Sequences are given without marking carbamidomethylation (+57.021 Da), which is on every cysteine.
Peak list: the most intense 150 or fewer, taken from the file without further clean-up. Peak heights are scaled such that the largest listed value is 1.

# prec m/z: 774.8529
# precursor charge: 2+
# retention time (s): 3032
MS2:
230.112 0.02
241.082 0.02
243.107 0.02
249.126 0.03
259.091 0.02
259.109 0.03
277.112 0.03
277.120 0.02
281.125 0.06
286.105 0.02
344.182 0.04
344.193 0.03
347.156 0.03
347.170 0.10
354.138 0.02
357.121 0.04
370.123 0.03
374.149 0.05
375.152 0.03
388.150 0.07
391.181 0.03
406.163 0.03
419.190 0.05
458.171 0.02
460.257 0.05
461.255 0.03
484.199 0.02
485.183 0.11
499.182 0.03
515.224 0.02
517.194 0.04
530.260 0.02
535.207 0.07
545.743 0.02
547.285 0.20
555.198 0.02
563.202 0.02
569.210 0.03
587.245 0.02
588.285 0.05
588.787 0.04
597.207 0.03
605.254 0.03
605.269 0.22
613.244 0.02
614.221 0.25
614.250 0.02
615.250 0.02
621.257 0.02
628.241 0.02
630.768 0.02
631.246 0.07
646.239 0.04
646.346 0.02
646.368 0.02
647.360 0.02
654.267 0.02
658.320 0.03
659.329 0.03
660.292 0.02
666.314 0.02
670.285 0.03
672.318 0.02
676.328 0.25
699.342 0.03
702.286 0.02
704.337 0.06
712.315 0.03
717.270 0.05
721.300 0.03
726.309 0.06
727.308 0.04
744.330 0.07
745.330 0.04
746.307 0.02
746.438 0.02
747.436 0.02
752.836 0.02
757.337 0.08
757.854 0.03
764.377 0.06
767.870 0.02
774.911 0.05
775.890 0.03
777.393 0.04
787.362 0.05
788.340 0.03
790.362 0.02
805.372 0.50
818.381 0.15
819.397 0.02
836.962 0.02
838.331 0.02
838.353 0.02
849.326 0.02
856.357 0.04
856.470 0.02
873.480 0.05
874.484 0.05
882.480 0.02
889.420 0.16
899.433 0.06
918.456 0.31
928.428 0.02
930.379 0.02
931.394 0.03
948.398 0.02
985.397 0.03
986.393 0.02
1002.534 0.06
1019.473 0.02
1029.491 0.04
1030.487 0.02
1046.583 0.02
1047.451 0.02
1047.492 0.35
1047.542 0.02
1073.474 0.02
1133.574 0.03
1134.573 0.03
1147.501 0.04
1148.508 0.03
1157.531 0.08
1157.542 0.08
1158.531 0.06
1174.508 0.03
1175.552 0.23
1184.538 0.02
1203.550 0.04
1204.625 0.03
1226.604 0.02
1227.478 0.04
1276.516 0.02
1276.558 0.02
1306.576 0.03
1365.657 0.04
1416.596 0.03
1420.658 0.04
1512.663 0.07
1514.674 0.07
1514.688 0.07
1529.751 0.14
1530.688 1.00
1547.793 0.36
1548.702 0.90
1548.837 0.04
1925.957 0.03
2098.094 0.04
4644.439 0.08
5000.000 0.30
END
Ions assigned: 347.170 is y3, 460.257 is y4, 547.285 is y5, 676.328 is y6, 805.372 is y7, 918.456 is y8, 1047.492 is y9, 1175.552 is y10, 588.285 is y10++, 1306.576 is y11, 1420.658 is y13, 243.107 is b3, 374.149 is b4, 631.246 is b6, 744.330 is b7, 530.260 is y5-NH3, 658.320 is y6-H2O, 787.362 is y7-H2O, 788.340 is y7-NH3, 1029.491 is y9-H2O, 1157.542 is y10-H2O, 357.121 is b4-NH3, 484.199 is b5-H2O, 485.183 is b5-NH3, 613.244 is b6-H2O, 614.221 is b6-NH3, 856.357 is b8-NH3, 985.397 is b9-NH3, 1184.538 is b11-H2O, 1548.702 is precursor, 375.152 is b4 M+1, 588.787 is y10++ M+1, 659.329 is y6-H2O M+1, 745.330 is b7 M+1, 986.393 is b9-NH3 M+1, 1030.487 is y9-H2O M+1
Rank 1: QGGMQELEESLGDR - confident
Explained intensity: 42% | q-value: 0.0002 | Order not shown by the fragments: G12-R14

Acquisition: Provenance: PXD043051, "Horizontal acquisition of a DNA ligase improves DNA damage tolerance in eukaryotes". Sampled organism(s): Adineta vaga. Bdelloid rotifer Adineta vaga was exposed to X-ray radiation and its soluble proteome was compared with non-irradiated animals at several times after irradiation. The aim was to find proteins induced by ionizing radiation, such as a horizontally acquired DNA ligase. Sample conditions: material: whole animal soluble protein extract. Proteins were cut into peptides with trypsin. The data come from timsTOF Pro.